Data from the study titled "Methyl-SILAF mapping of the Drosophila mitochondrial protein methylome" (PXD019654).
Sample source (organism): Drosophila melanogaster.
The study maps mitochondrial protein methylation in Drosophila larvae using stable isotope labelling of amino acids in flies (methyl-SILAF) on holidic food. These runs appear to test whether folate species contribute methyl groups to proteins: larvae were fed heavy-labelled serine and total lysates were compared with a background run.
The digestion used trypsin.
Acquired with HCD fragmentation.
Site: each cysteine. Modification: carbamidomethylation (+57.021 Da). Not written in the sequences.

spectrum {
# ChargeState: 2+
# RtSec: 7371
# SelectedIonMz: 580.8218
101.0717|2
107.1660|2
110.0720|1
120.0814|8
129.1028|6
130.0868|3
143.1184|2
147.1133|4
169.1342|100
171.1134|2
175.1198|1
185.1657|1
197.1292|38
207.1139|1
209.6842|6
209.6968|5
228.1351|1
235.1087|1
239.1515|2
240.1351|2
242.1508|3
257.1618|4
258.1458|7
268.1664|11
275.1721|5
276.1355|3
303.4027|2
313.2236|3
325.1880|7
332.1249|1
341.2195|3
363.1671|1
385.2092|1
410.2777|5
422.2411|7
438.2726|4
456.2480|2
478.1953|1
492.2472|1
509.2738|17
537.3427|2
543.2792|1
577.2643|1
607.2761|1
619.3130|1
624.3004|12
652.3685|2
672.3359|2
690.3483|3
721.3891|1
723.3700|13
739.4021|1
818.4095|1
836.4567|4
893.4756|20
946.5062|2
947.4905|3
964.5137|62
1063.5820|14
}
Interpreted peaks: 101.0717: Q immonium; 120.0814: F immonium; 129.1028: y1-18; 130.0868: y1-17; 143.1184: int VA-28; 147.1133: y1; 169.1342: a2; 171.1134: int VA; 197.1292: b2; 207.1139: int SF-28; 228.1351: int VAG; 235.1087: int SF; 242.1508: int AGL; 257.1618: y2-18; 258.1458: y2-17; 268.1664: b3; 275.1721: y2; 276.1355: int FQ; 325.1880: b4; 341.2195: int VAGL; 363.1671: int SFQ; 385.2092: int GLVD; 410.2777: a5; 422.2411: y3; 438.2726: b5; 478.1953: int DSFQ; 492.2472: y4-17; 509.2738: y4; 537.3427: b6; 607.2761: y5-17; 624.3004: y5; 652.3685: b7; 721.3891: b8-18; 723.3700: y6; 739.4021: b8; 836.4567: y7; 893.4756: y8; 946.5062: y9-18; 947.4905: y9-17; 964.5137: y9; 1063.5820: y10
Possible identities:
* PVAGLVDSFQK - confident
Mass error: +4.6 ppm | Intensity explained: 91% | Peptide ends: one end was not made by the enzyme | Order not shown by the fragments: none